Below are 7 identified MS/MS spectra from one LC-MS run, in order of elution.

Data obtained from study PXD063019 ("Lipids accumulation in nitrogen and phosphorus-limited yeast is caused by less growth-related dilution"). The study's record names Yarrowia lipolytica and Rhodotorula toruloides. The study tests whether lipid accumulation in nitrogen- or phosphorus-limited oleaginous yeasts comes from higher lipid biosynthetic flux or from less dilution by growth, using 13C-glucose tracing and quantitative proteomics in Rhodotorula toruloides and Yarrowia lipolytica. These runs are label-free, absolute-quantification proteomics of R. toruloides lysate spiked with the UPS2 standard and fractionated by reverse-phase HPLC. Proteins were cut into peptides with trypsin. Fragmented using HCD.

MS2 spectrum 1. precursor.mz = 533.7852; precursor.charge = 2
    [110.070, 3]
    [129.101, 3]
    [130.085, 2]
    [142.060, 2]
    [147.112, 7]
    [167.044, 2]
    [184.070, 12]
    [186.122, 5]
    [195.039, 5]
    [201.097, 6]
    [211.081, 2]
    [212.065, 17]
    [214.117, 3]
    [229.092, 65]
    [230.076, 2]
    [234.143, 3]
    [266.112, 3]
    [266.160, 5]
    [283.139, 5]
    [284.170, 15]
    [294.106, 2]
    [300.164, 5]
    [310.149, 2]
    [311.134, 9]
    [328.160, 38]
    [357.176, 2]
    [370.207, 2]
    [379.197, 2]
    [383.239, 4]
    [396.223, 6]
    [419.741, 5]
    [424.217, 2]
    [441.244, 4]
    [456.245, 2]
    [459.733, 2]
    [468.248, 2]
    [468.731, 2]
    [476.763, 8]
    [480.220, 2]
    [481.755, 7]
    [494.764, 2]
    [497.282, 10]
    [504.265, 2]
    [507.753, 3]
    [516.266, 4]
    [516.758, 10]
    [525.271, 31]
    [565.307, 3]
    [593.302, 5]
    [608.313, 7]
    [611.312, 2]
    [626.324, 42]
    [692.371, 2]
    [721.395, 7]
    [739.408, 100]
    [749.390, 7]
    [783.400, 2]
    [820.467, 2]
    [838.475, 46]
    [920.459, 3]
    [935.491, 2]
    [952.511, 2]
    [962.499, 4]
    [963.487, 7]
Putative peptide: NNVIENVHK (confident)
Peak assignments:
    [110.070, 3] imm(H)
    [129.101, 3] y1-H2O
    [130.085, 2] y1-NH3
    [142.060, 2] unknown
    [147.112, 7] y1
    [167.044, 2] unknown
    [184.070, 12] unknown
    [186.122, 5] internal NV-CO
    [195.039, 5] unknown
    [201.097, 6] a2
    [211.081, 2] b2-H2O
    [212.065, 17] b2-NH3
    [214.117, 3] internal NV
    [229.092, 65] b2
    [230.076, 2] unknown
    [234.143, 3] unknown
    [266.112, 3] unknown
    [266.160, 5] y2-H2O
    [283.139, 5] unknown
    [284.170, 15] y2
    [294.106, 2] unknown
    [300.164, 5] a3
    [310.149, 2] b3-H2O
    [311.134, 9] b3-NH3
    [328.160, 38] b3
    [357.176, 2] internal IEN
    [370.207, 2] y6++
    [379.197, 2] unknown
    [383.239, 4] y3
    [396.223, 6] unknown
    [419.741, 5] y7++
    [424.217, 2] b4-NH3
    [441.244, 4] b4
    [456.245, 2] internal NVIE
    [459.733, 2] unknown
    [468.248, 2] y8-NH3++
    [468.731, 2] unknown
    [476.763, 8] y8++
    [480.220, 2] internal ENVH
    [481.755, 7] unknown
    [494.764, 2] unknown
    [497.282, 10] y4
    [504.265, 2] unknown
    [507.753, 3] unknown
    [516.266, 4] unknown
    [516.758, 10] unknown
    [525.271, 31] prec-NH3++
    [565.307, 3] unknown
    [593.302, 5] unknown
    [608.313, 7] y5-H2O
    [611.312, 2] unknown
    [626.324, 42] y5
    [692.371, 2] unknown
    [721.395, 7] y6-H2O
    [739.408, 100] y6
    [749.390, 7] unknown
    [783.400, 2] b7
    [820.467, 2] y7-H2O
    [838.475, 46] y7
    [920.459, 3] b8
    [935.491, 2] y8-NH3
    [952.511, 2] y8
    [962.499, 4] unknown
    [963.487, 7] unknown

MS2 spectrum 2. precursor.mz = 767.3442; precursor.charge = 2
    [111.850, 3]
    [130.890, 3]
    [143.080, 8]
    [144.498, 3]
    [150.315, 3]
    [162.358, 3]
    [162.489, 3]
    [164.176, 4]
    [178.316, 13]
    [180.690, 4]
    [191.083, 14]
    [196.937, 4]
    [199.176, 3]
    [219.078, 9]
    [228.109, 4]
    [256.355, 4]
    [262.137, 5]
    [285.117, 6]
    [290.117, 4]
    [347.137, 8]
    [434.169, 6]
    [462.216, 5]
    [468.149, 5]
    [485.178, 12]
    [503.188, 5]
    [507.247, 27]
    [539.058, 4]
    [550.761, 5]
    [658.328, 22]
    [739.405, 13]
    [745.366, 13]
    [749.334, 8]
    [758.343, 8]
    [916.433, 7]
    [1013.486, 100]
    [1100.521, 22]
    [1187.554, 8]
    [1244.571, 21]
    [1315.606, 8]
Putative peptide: SMAGSSPGNSPVEGEK (confident)
Peak assignments:
    [111.850, 3] unknown
    [130.890, 3] unknown
    [143.080, 8] unknown
    [144.498, 3] unknown
    [150.315, 3] unknown
    [162.358, 3] unknown
    [162.489, 3] unknown
    [164.176, 4] unknown
    [178.316, 13] unknown
    [180.690, 4] unknown
    [191.083, 14] a2
    [196.937, 4] unknown
    [199.176, 3] unknown
    [219.078, 9] b2
    [228.109, 4] unknown
    [256.355, 4] unknown
    [262.137, 5] unknown
    [285.117, 6] unknown
    [290.117, 4] b3
    [347.137, 8] b4
    [434.169, 6] b5
    [462.216, 5] y4
    [468.149, 5] unknown
    [485.178, 12] unknown
    [503.188, 5] b6-H2O
    [507.247, 27] y10++
    [539.058, 4] unknown
    [550.761, 5] y11++
    [658.328, 22] unknown
    [739.405, 13] unknown
    [745.366, 13] y7
    [749.334, 8] unknown
    [758.343, 8] prec-H2O++
    [916.433, 7] y9
    [1013.486, 100] y10
    [1100.521, 22] y11
    [1187.554, 8] y12
    [1244.571, 21] y13
    [1315.606, 8] y14

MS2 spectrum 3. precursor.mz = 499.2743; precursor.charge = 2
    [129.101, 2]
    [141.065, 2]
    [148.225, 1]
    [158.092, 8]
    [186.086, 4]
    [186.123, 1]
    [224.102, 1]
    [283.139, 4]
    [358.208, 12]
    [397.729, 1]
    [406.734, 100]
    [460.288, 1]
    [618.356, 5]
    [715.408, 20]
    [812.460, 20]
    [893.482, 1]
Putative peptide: NAPPSAATLR (fairly confident)
Peak assignments:
    [129.101, 2] unknown
    [141.065, 2] unknown
    [148.225, 1] unknown
    [158.092, 8] a2
    [186.086, 4] b2
    [186.123, 1] unknown
    [224.102, 1] unknown
    [283.139, 4] b3
    [358.208, 12] y7++
    [397.729, 1] y8-H2O++
    [406.734, 100] y8++
    [460.288, 1] y4
    [618.356, 5] y6
    [715.408, 20] y7
    [812.460, 20] y8
    [893.482, 1] unknown

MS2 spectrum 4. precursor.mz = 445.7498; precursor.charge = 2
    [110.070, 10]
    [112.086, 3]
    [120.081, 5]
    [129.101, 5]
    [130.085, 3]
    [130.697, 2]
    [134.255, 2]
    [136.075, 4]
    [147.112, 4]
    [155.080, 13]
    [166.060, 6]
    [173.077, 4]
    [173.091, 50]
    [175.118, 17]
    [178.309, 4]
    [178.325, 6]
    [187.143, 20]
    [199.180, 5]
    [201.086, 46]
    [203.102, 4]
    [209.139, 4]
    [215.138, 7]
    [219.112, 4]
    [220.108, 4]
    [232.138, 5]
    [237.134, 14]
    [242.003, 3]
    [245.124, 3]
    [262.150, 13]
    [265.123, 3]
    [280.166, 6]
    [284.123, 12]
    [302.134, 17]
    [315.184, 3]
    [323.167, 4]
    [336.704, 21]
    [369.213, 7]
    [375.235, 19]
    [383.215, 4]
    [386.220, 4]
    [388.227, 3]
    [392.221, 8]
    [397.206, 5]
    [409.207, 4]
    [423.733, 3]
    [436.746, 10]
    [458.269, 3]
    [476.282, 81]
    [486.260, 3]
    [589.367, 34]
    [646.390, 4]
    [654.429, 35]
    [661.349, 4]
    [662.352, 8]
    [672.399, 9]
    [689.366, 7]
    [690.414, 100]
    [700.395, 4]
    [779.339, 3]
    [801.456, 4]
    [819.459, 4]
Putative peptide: AETLTISR (confident)
Peak assignments:
    [110.070, 10] unknown
    [112.086, 3] imm(R-NH3)
    [120.081, 5] unknown
    [129.101, 5] unknown
    [130.085, 3] unknown
    [130.697, 2] unknown
    [134.255, 2] unknown
    [136.075, 4] unknown
    [147.112, 4] unknown
    [155.080, 13] unknown
    [166.060, 6] unknown
    [173.077, 4] unknown
    [173.091, 50] a2
    [175.118, 17] y1
    [178.309, 4] unknown
    [178.325, 6] unknown
    [187.143, 20] internal TL-CO
    [199.180, 5] unknown
    [201.086, 46] b2
    [203.102, 4] unknown
    [209.139, 4] unknown
    [215.138, 7] internal TL
    [219.112, 4] unknown
    [220.108, 4] unknown
    [232.138, 5] unknown
    [237.134, 14] unknown
    [242.003, 3] unknown
    [245.124, 3] y2-NH3
    [262.150, 13] y2
    [265.123, 3] unknown
    [280.166, 6] unknown
    [284.123, 12] b3-H2O
    [302.134, 17] b3
    [315.184, 3] unknown
    [323.167, 4] unknown
    [336.704, 21] y6-H2O++
    [369.213, 7] unknown
    [375.235, 19] y3
    [383.215, 4] unknown
    [386.220, 4] unknown
    [388.227, 3] unknown
    [392.221, 8] unknown
    [397.206, 5] b4-H2O
    [409.207, 4] unknown
    [423.733, 3] unknown
    [436.746, 10] prec-H2O++
    [458.269, 3] y4-H2O
    [476.282, 81] y4
    [486.260, 3] unknown
    [589.367, 34] y5
    [646.390, 4] unknown
    [654.429, 35] unknown
    [661.349, 4] unknown
    [662.352, 8] unknown
    [672.399, 9] y6-H2O
    [689.366, 7] unknown
    [690.414, 100] y6
    [700.395, 4] unknown
    [779.339, 3] unknown
    [801.456, 4] y7-H2O
    [819.459, 4] y7

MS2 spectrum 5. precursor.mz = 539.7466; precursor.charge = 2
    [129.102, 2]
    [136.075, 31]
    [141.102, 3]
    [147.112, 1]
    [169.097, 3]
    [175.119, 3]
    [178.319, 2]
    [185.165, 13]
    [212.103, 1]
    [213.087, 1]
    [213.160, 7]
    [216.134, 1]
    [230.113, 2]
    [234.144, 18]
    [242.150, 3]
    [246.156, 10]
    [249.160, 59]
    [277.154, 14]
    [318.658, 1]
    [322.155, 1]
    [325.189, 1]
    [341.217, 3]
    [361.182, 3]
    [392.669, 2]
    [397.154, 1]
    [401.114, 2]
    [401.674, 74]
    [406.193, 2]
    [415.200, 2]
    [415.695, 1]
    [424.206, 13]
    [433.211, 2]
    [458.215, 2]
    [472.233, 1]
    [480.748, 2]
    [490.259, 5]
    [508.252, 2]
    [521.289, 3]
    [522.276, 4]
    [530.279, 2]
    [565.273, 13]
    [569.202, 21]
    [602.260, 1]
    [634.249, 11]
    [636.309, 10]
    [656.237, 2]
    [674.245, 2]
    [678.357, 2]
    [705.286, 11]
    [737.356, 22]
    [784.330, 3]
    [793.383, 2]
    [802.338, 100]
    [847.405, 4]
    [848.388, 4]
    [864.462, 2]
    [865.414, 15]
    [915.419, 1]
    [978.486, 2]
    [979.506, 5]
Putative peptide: YLPAC[+125.0477]GDSK (confident)
Peak assignments:
    [129.102, 2] y1-H2O
    [136.075, 31] imm(Y)
    [141.102, 3] internal PA-CO
    [147.112, 1] y1
    [169.097, 3] internal PA
    [175.119, 3] unknown
    [178.319, 2] unknown
    [185.165, 13] unknown
    [212.103, 1] unknown
    [213.087, 1] unknown
    [213.160, 7] unknown
    [216.134, 1] y2-H2O
    [230.113, 2] unknown
    [234.144, 18] y2
    [242.150, 3] unknown
    [246.156, 10] unknown
    [249.160, 59] a2
    [277.154, 14] b2
    [318.658, 1] unknown
    [322.155, 1] unknown
    [325.189, 1] unknown
    [341.217, 3] unknown
    [361.182, 3] unknown
    [392.669, 2] y7-H2O++
    [397.154, 1] internal PAC[+125.0477]
    [401.114, 2] internal C[+125.0477]GD
    [401.674, 74] y7++
    [406.193, 2] y4
    [415.200, 2] unknown
    [415.695, 1] unknown
    [424.206, 13] unknown
    [433.211, 2] unknown
    [458.215, 2] y8++
    [472.233, 1] unknown
    [480.748, 2] unknown
    [490.259, 5] unknown
    [508.252, 2] unknown
    [521.289, 3] unknown
    [522.276, 4] unknown
    [530.279, 2] unknown
    [565.273, 13] unknown
    [569.202, 21] internal PAC[+125.0477]GD
    [602.260, 1] unknown
    [634.249, 11] y5
    [636.309, 10] unknown
    [656.237, 2] internal PAC[+125.0477]GDS
    [674.245, 2] unknown
    [678.357, 2] unknown
    [705.286, 11] y6
    [737.356, 22] unknown
    [784.330, 3] y7-H2O
    [793.383, 2] unknown
    [802.338, 100] y7
    [847.405, 4] unknown
    [848.388, 4] unknown
    [864.462, 2] unknown
    [865.414, 15] unknown
    [915.419, 1] y8
    [978.486, 2] unknown
    [979.506, 5] unknown

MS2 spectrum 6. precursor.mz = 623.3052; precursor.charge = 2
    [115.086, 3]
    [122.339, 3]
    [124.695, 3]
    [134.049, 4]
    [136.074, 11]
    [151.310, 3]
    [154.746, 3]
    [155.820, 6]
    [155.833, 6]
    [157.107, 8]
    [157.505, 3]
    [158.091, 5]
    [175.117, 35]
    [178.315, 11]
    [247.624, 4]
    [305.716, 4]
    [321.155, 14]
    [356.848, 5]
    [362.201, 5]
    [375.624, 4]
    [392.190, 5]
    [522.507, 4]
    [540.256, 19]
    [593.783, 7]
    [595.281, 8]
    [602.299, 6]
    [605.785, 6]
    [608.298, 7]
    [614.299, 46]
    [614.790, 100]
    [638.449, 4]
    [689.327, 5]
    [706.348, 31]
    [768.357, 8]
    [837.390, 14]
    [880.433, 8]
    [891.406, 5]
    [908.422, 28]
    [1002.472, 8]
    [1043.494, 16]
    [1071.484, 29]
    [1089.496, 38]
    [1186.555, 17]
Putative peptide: RSSFVEMAYR (confident)
Peak assignments:
    [115.086, 3] unknown
    [122.339, 3] unknown
    [124.695, 3] unknown
    [134.049, 4] unknown
    [136.074, 11] imm(Y)
    [151.310, 3] unknown
    [154.746, 3] unknown
    [155.820, 6] unknown
    [155.833, 6] unknown
    [157.107, 8] y1-H2O
    [157.505, 3] unknown
    [158.091, 5] y1-NH3
    [175.117, 35] y1
    [178.315, 11] unknown
    [247.624, 4] unknown
    [305.716, 4] unknown
    [321.155, 14] y2-NH3
    [356.848, 5] unknown
    [362.201, 5] unknown
    [375.624, 4] unknown
    [392.190, 5] y3-NH3
    [522.507, 4] unknown
    [540.256, 19] y4
    [593.783, 7] unknown
    [595.281, 8] unknown
    [602.299, 6] unknown
    [605.785, 6] unknown
    [608.298, 7] unknown
    [614.299, 46] prec-H2O++
    [614.790, 100] prec-NH3++
    [638.449, 4] unknown
    [689.327, 5] b6-NH3
    [706.348, 31] b6
    [768.357, 8] y6
    [837.390, 14] b7
    [880.433, 8] a8
    [891.406, 5] b8-NH3
    [908.422, 28] b8
    [1002.472, 8] y8
    [1043.494, 16] a9
    [1071.484, 29] b9
    [1089.496, 38] y9
    [1186.555, 17] unknown

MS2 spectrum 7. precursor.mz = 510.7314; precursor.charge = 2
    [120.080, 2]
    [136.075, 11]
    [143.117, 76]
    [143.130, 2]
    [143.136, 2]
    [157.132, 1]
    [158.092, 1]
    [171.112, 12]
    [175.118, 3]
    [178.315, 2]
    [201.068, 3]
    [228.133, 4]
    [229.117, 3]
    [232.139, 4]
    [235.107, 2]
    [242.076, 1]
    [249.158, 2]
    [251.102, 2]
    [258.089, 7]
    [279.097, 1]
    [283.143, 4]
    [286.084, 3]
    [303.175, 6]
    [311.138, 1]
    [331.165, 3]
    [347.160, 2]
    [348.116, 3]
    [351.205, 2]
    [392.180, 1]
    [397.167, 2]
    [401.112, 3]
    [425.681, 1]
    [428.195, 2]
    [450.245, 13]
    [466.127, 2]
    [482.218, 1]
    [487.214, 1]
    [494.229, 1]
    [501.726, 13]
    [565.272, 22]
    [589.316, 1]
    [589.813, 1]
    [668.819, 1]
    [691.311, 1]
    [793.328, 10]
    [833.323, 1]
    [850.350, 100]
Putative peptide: GIGC[+125.0477]DFAGR (confident)
Peak assignments:
    [120.080, 2] imm(F)
    [136.075, 11] unknown
    [143.117, 76] a2
    [143.130, 2] unknown
    [143.136, 2] unknown
    [157.132, 1] unknown
    [158.092, 1] y1-NH3
    [171.112, 12] b2
    [175.118, 3] y1
    [178.315, 2] unknown
    [201.068, 3] unknown
    [228.133, 4] b3
    [229.117, 3] unknown
    [232.139, 4] y2
    [235.107, 2] unknown
    [242.076, 1] unknown
    [249.158, 2] unknown
    [251.102, 2] unknown
    [258.089, 7] internal GC[+125.0477]-CO
    [279.097, 1] unknown
    [283.143, 4] y5++
    [286.084, 3] internal GC[+125.0477]
    [303.175, 6] y3
    [311.138, 1] unknown
    [331.165, 3] unknown
    [347.160, 2] unknown
    [348.116, 3] unknown
    [351.205, 2] unknown
    [392.180, 1] unknown
    [397.167, 2] y6++
    [401.112, 3] internal GC[+125.0477]D
    [425.681, 1] y7++
    [428.195, 2] unknown
    [450.245, 13] y4
    [466.127, 2] unknown
    [482.218, 1] y8++
    [487.214, 1] unknown
    [494.229, 1] unknown
    [501.726, 13] prec-H2O++
    [565.272, 22] y5
    [589.316, 1] unknown
    [589.813, 1] unknown
    [668.819, 1] unknown
    [691.311, 1] unknown
    [793.328, 10] y6
    [833.323, 1] y7-NH3
    [850.350, 100] y7